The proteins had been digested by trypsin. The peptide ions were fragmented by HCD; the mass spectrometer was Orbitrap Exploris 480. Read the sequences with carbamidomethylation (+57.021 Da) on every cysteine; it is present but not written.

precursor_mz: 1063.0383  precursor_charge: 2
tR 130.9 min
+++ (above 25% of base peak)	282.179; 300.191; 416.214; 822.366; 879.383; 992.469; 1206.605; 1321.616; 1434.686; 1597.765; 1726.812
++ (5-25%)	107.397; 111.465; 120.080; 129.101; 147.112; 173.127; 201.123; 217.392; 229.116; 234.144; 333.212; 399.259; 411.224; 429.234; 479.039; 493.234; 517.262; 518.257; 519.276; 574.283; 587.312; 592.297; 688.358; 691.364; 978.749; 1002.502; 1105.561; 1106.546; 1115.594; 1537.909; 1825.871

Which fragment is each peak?
y1 +K 147.112
y2 +S 234.144
y3 +V 333.212
y5 +GE 519.276
y8 +GMD 822.366
y9 +G 879.383
y10 +L 992.469
y11 +I 1105.561
y12 +T 1206.605
y13 +D 1321.616
y15 +YL 1597.765
y16 +E 1726.812
y17 +V 1825.871
b2 +VT 201.123
b3 +V 300.191
b4 +V 399.259
b6 +EY 691.364
y1-18 129.101
b3-18 282.179
b9-18 1002.502
b10-18 1115.594
a2 173.127
internal VE 229.116
internal TVVE 429.234

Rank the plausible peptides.
VTVVEYLDTILGGMDGEVSK
Probability: 0.99